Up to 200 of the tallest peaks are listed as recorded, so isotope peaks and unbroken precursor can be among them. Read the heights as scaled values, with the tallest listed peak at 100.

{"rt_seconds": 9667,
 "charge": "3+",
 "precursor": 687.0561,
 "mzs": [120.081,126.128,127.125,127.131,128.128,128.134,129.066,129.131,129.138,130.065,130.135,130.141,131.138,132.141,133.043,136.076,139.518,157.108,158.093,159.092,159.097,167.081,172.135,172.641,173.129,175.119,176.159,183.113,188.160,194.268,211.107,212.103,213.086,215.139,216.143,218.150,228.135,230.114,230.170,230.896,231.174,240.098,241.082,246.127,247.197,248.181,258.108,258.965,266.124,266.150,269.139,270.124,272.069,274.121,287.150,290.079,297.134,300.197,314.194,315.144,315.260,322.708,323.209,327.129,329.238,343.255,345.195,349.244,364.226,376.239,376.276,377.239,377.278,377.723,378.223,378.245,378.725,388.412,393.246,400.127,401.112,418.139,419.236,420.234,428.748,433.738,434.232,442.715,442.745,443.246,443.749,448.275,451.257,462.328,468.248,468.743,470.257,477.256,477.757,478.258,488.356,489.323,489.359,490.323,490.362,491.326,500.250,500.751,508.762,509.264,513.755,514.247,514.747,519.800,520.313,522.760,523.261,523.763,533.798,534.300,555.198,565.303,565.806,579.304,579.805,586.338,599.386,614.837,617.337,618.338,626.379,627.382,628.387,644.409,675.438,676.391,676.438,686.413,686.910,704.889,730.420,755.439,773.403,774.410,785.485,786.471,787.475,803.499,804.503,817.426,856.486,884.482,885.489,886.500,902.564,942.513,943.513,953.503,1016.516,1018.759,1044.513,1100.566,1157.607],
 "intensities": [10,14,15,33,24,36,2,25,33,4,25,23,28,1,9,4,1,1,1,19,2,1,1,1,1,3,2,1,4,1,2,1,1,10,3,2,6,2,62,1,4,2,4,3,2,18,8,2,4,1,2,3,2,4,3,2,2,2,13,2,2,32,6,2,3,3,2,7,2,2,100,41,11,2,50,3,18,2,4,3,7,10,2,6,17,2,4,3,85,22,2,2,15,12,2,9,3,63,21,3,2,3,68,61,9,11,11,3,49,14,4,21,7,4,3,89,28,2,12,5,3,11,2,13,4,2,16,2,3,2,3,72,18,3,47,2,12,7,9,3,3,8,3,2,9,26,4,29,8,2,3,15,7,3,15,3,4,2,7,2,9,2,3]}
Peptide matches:
* [+229.1629]-FIHQEC[+57.0215]LVQWLK[+229.1629]: 99%
Mods: a TMT 6/10/11-plex tag on the N-terminus, carbamidomethylation on C6 and a TMT 6/10/11-plex tag on K12 | Theoretical neutral mass: 2058.1490 Da | Error: -1.2 ppm | Explained intensity: 74% | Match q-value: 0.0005 | Protein's organism: Homo sapiens | Observed mass: 2058.146 Da | Order not shown by the fragments: none
Interpreted peaks:
376.28: y(1)
489.36: y(2)
675.44: y(3)
803.50: y(4)
902.56: y(5)
377.24: b(1)
490.32: b(2)
627.38: b(3)
314.19: b(3)++
755.44: b(4)
378.22: b(4)++
884.48: b(5)
442.75: b(5)++
1044.51: b(6)
522.76: b(6)++
1157.61: b(7)
579.30: b(7)++
785.49: y(4)-H2O
786.47: y(4)-NH3
433.74: b(5)-H2O++
434.23: b(5)-NH3++
513.76: b(6)-H2O++
514.25: b(6)-NH3++
349.24: a(1)
462.33: a(2)
599.39: a(3)
856.49: a(5)
1016.52: a(6)
228.14: int. VQ
230.11: int. QE-CO
240.10: int. QE-H2O
246.13: int. C[+57.0215]L-CO
258.11: int. QE
266.12: int. HQ
272.07: int. EC[+57.0215]-H2O
274.12: int. C[+57.0215]L
287.15: int. QW-CO
290.08: int. EC[+57.0215]
315.14: int. QW
400.13: int. QEC[+57.0215]-H2O
418.14: int. QEC[+57.0215]
555.20: int. HQEC[+57.0215]
120.08: imm(F)
133.04: imm(C(cam))
159.09: imm(W)
230.17: cleaved tag
126.13: reporter
127.13: reporter
127.13: reporter
128.13: reporter
128.13: reporter
129.13: reporter
129.14: reporter
130.14: reporter
130.14: reporter
131.14: reporter
132.14: reporter iso1
231.17: cleaved tag iso1
377.28: y(1) iso1
378.73: b(4)++ iso1
443.25: b(5)++ iso1
443.75: b(5)++ iso2
490.36: y(2) iso1
491.33: b(2) iso1
514.75: b(6)-NH3++ iso1
523.26: b(6)++ iso1
523.76: b(6)++ iso2
579.81: b(7)++ iso1
628.39: b(3) iso1
676.44: y(3) iso1
787.48: y(4)-NH3 iso1
804.50: y(4) iso1
885.49: b(5) iso1

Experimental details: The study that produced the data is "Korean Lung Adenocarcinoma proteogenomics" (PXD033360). Source organism: Homo sapiens. The sample: material: lung tissue; clinical group: never-smoker lung adenocarcinoma without EGFR or ALK alteration; extract: tryptic peptides, high-pH reversed-phase fraction, global proteome; fraction: 23. The proteins had been digested by trypsin. For these measurements the instrument was Q Exactive and fragmentation was done by HCD.